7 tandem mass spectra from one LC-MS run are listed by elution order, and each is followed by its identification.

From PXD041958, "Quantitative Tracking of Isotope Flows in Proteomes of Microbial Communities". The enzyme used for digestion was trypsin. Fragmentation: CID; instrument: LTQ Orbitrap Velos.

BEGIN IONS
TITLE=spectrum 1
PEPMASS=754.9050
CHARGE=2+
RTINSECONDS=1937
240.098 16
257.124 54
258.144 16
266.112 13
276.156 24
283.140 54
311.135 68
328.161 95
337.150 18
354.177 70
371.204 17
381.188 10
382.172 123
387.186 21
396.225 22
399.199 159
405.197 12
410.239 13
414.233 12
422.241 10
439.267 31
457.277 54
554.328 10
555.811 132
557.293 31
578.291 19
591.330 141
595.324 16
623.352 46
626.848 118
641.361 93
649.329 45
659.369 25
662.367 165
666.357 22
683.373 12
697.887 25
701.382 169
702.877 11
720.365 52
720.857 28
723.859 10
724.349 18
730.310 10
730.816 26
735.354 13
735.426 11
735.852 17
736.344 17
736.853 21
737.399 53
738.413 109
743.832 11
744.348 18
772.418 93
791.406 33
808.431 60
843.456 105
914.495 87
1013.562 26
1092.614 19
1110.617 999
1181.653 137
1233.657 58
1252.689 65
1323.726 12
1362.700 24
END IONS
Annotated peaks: y2 +EK at 276.16, y3 +E at 405.20, y6 +PAK at 701.38, y7 +A at 772.42, y8 +A at 843.46, y9 +A at 914.50, y10 +V at 1013.56, y11 +P at 1110.62, y11^2+ at 555.81, y12 +A at 1181.65, y12^2+ at 591.33, y13 +A at 1252.69, y13^2+ at 626.85, y14 +A at 1323.73, y14^2+ at 662.37, y15^2+ +A at 697.89, b3 +NAA at 257.12, b4 +A at 328.16, b5 +A at 399.20, b7 +PV at 595.32, b8 +A at 666.36, b9 +A at 737.40, b10 +A at 808.43, b14 at 1233.66, b15 +E at 1362.70, y2-H2O at 258.14, y3-H2O at 387.19, y6-H2O at 683.37, y11-H2O at 1092.61, b3-NH3 at 240.10, b4-NH3 at 311.14, b5-H2O at 381.19, b5-NH3 at 382.17, b7-NH3 at 578.29, b8-NH3 at 649.33, b9-NH3 at 720.37, b10-NH3 at 791.41, a5 at 371.20, int(PVAAA) at 410.24
Sequence: NAAAAPVAAAPAKEEK, 99%
Chemical formula: C65H109N19O22 | Calculated monoisotopic mass: 1507.7995 Da | Mass error: -2.7 ppm | Explained intensity: 80% | Backbone bonds with an ion: 13 of 15

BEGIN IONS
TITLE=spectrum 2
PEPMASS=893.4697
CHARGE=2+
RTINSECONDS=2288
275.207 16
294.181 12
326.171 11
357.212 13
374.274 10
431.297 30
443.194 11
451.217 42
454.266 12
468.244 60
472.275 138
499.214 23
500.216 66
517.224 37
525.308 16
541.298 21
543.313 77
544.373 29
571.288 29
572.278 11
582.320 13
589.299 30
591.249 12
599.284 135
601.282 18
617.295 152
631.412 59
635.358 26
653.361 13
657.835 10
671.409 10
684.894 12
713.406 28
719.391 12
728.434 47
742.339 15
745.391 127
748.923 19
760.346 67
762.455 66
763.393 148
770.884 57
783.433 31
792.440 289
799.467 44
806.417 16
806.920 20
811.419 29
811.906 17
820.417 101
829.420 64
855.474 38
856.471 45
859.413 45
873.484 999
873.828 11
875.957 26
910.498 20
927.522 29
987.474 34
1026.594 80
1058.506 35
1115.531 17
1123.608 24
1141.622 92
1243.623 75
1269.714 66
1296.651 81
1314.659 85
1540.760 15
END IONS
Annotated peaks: y4 at 472.28, y5 +A at 543.31, y6 +K at 671.41, y7 +G at 728.43, y8 +A at 799.47, y9 +Q at 927.52, y10 +V at 1026.59, y11 +D at 1141.62, y12 +K at 1269.71, y12^2+ at 635.36, y13^2+ +V at 684.89, y14^2+ +G at 713.41, y15^2+ +A at 748.92, y16^2+ +S at 792.44, b6 at 517.22, b8 +KD at 760.35, b9 +V at 859.41, b10 +Q at 987.47, b11 +A at 1058.51, b12 +G at 1115.53, b13 +K at 1243.62, b14 +A at 1314.66, b14^2+ at 657.84, b16 +PE at 1540.76, b16^2+ at 770.88, b17^2+ +V at 820.42, y3-H2O at 357.21, y4-H2O at 454.27, y9-NH3 at 910.50, y11-H2O at 1123.61, y16-H2O^2+ at 783.43, b6-H2O at 499.21, b8-H2O at 742.34, b14-H2O at 1296.65, b17-H2O^2+ at 811.42, b17-NH3^2+ at 811.91, int(PEV) at 326.17
Sequence: SDSAGVKDVQAGKAPEVK, 99%
Chemical formula: C75H128N22O28 | Calculated monoisotopic mass: 1784.9268 Da | Mass error: -1.1 ppm | Explained intensity: 43% | Backbone bonds with an ion: 15 of 17

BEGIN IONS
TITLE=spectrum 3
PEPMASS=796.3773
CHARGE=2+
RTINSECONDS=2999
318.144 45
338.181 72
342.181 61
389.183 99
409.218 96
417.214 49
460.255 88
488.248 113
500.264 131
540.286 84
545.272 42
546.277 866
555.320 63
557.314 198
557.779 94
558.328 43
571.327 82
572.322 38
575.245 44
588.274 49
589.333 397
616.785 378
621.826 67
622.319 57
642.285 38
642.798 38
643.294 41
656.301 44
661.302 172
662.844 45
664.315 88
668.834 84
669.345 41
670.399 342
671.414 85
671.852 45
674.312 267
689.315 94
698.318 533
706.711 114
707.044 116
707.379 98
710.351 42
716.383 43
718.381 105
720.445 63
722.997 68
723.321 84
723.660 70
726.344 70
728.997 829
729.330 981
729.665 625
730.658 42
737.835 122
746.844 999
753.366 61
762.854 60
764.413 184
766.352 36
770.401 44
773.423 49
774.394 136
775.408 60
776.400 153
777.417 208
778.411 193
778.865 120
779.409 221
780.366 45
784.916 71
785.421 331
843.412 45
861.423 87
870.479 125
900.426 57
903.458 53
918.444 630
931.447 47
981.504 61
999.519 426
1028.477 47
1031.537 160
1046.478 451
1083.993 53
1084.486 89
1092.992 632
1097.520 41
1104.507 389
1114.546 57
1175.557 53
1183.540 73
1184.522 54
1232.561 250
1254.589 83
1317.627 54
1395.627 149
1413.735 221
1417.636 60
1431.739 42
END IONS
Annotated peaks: y2 +YR at 338.18, y3 +A at 409.22, y4 +H at 546.28, y5 +D at 661.30, y6 +L at 774.39, y7 +S at 861.42, y8 +G at 918.44, y10 +GE at 1104.51, y11 +A at 1175.56, y11^2+ at 588.27, y12 +G at 1232.56, y12^2+ at 616.79, y13 +Y at 1395.63, y13^2+ at 698.32, y14^2+ +P at 746.84, b4 at 417.21, b5 +A at 488.25, b6 +G at 545.27, b7 +E at 674.31, b10 +GSL at 931.45, b11 +D at 1046.48, b12 +H at 1183.54, b13 +A at 1254.59, b14 +Y at 1417.64, y5-H2O at 643.29, y7-H2O at 843.41, y8-H2O at 900.43, y13-H2O^2+ at 689.32, y14-H2O^2+ at 737.84, b3-H2O at 342.18, b7-H2O at 656.30, b11-H2O at 1028.48, a5 at 460.26, a10 at 903.46, int(PYG) at 318.14, int(PYGA) at 389.18, int(PYGAGE) at 575.25
Sequence: VPYGAGEGSLDHAYR, 99%
Chemical formula: C70H102N20O23 | Calculated monoisotopic mass: 1590.7427 Da | Mass error: -1.6 ppm | Explained intensity: 43% | Backbone bonds with an ion: 14 of 14

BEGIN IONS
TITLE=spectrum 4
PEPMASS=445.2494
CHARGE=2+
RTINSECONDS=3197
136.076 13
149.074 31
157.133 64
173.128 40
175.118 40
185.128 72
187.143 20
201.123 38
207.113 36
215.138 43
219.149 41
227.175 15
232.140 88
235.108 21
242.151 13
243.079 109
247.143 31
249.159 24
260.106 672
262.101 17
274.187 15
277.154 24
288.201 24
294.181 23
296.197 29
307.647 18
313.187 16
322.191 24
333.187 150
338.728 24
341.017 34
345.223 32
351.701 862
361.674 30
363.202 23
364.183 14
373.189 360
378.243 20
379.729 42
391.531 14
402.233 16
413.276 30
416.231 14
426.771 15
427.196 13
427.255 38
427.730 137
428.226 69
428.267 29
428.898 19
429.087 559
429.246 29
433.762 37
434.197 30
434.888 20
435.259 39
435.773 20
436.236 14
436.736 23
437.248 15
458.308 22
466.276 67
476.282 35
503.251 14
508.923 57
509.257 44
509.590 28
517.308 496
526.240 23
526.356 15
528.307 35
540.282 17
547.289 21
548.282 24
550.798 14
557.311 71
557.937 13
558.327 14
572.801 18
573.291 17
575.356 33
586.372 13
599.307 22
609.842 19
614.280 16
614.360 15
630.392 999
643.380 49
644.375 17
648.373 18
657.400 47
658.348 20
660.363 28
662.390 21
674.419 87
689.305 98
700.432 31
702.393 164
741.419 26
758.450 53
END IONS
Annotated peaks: y1 +R at 175.12, y2 +G at 232.14, y3 +T at 333.19, y5 +AL at 517.31, y6 +I at 630.39, y7 +Q at 758.45, y7^2+ at 379.73, b2 +MQ at 260.11, b3 +I at 373.19, b5 +AL at 557.31, y4-NH3 at 429.25, y7-NH3 at 741.42, b2-NH3 at 243.08, b4-NH3 at 427.20, b5-NH3 at 540.28, precursor-NH3^2+ at 436.74, int(IA-CO) at 157.13, int(IA) at 185.13, int(LT-CO) at 187.14, int(LT) at 215.14, int(QI) at 242.15, int(QIA) at 313.19
Sequence: MQIALTGR, 98%
Chemical formula: C37H68N12O11S | Calculated monoisotopic mass: 888.4851 Da | Mass error: -1.0 ppm | Explained intensity: 47% | Backbone bonds with an ion: 6 of 7

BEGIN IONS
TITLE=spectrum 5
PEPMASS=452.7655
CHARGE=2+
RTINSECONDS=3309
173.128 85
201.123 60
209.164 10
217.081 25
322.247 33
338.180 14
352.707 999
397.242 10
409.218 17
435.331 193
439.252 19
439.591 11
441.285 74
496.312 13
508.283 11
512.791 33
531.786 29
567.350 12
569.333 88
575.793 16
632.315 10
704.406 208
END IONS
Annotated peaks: y2 +YR at 338.18, y3 +A at 409.22, y4 +V at 508.28, y6 +PV at 704.41, y6^2+ at 352.71, b2 +SL at 201.12, b4 +PV at 397.24, b5 +V at 496.31, b6 +A at 567.35, a2 at 173.13
Sequence: SLPVVAYR, 95%
Chemical formula: C42H69N11O11 | Calculated monoisotopic mass: 903.5178 Da | Mass error: -1.5 ppm | Explained intensity: 73% | Backbone bonds with an ion: 4 of 7

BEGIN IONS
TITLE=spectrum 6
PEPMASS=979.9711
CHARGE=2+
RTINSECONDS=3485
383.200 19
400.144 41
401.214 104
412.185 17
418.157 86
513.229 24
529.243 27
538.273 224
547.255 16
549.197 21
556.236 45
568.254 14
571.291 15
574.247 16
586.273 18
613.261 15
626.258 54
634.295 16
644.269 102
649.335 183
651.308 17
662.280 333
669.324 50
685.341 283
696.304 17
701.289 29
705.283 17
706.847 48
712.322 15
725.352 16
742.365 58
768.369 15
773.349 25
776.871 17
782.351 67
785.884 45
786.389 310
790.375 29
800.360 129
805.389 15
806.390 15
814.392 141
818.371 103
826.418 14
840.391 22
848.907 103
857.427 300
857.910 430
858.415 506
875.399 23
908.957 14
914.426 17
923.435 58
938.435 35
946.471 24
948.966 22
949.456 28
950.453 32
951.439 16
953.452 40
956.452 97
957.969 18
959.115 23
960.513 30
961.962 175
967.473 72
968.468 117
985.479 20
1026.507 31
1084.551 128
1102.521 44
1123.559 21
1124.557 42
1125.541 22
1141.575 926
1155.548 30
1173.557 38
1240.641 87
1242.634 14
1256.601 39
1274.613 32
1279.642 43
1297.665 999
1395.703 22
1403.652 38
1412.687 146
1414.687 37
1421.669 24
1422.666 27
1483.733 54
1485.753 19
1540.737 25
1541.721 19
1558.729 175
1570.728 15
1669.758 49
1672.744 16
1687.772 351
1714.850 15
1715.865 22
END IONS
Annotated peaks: y3 +EPR at 401.21, y4 +H at 538.27, y5 +F at 685.34, y6 +T at 786.39, y7 +A at 857.43, y8 +Q at 985.48, y9 +V at 1084.55, y10 +G at 1141.58, y10^2+ at 571.29, y11 +V at 1240.64, y12 +G at 1297.67, y12^2+ at 649.34, y13 +D at 1412.69, y13^2+ at 706.85, y14 +A at 1483.73, y14^2+ at 742.37, y15^2+ +S at 785.88, y16^2+ +G at 814.39, y17^2+ +S at 857.91, y18^2+ +M at 923.44, b6 at 547.26, b7 +D at 662.28, b9 +GV at 818.37, b10 +G at 875.40, b12 +VQ at 1102.52, b13 +A at 1173.56, b14 +T at 1274.61, b15 +F at 1421.67, b16 +H at 1558.73, b17 +E at 1687.77, y3-H2O at 383.20, y7-NH3 at 840.39, y8-H2O at 967.47, y10-H2O at 1123.56, y10-NH3 at 1124.56, y12-H2O at 1279.64, y15-H2O^2+ at 776.87, y16-H2O^2+ at 805.39, y17-H2O^2+ at 848.91, y18-H2O^2+ at 914.43, b6-H2O at 529.24, b7-H2O at 644.27, b8-H2O at 701.29, b9-H2O at 800.36, b11-H2O at 956.45, b13-H2O at 1155.55, b14-H2O at 1256.60, b15-H2O at 1403.65, b17-H2O at 1669.76, a9 at 790.38, y17^2+ iso1 at 858.42, b15 iso1 at 1422.67
Sequence: LMSGSADGVGVQATFHEPR, 99%
Chemical formula: C83H131N25O28S | Calculated monoisotopic mass: 1957.9316 Da | Mass error: -2.0 ppm | Explained intensity: 83% | Backbone bonds with an ion: 17 of 18

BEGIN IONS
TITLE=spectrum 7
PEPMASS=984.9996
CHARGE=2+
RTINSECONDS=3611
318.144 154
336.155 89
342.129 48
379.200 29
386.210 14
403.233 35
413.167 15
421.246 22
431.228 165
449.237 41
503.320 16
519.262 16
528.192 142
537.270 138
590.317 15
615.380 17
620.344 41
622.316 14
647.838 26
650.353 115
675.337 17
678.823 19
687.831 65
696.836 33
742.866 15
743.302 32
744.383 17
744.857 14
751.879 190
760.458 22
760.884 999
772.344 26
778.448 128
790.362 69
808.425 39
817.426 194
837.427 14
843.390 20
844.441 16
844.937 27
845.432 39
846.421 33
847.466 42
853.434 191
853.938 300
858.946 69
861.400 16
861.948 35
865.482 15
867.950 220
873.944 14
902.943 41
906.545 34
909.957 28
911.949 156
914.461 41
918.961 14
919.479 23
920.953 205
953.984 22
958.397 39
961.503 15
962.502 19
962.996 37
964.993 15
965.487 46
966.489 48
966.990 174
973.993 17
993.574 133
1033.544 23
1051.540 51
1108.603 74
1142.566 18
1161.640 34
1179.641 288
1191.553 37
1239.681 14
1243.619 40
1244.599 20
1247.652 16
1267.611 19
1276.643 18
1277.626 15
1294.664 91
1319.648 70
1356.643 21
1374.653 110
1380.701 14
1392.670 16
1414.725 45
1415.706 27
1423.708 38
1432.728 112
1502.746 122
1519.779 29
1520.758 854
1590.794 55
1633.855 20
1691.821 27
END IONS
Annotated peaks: y3 +TMK at 379.20, y5 +SA at 537.27, y6 +I at 650.35, y7 +K at 778.45, y8 +K at 906.55, y9 +S at 993.57, y10 +D at 1108.60, y11 +A at 1179.64, y11^2+ at 590.32, y12 +D at 1294.66, y12^2+ at 647.84, y13 +E at 1423.71, y14 +P at 1520.76, y14^2+ at 760.88, y15 +L at 1633.86, y15^2+ at 817.43, y16^2+ +T at 867.95, b3 +SFT at 336.16, b4 +L at 449.24, b6 +PE at 675.34, b7 +D at 790.36, b8 +A at 861.40, b11 +DSK at 1191.55, b12 +K at 1319.65, b13 +I at 1432.73, b15 +SA at 1590.79, b16^2+ +T at 846.42, b17^2+ +M at 911.95, y5-H2O at 519.26, y11-H2O at 1161.64, y12-H2O at 1276.64, y12-NH3 at 1277.63, y15-H2O^2+ at 808.43, y16-H2O^2+ at 858.95, b3-H2O at 318.14, b4-H2O at 431.23, b7-H2O at 772.34, b8-H2O at 843.39, b13-H2O at 1414.73, b13-NH3 at 1415.71, b14-NH3 at 1502.75, b14-NH3^2+ at 751.88, b16-H2O^2+ at 837.43, b17-H2O^2+ at 902.94, a4 at 421.25, int(PED) at 342.13, int(PEDA) at 413.17, int(PEDAD) at 528.19
Sequence: SFTLPEDADSKKISATMK, 99%
Chemical formula: C85H141N21O30S | Calculated monoisotopic mass: 1967.9874 Da | Mass error: -1.4 ppm | Explained intensity: 71% | Backbone bonds with an ion: 15 of 17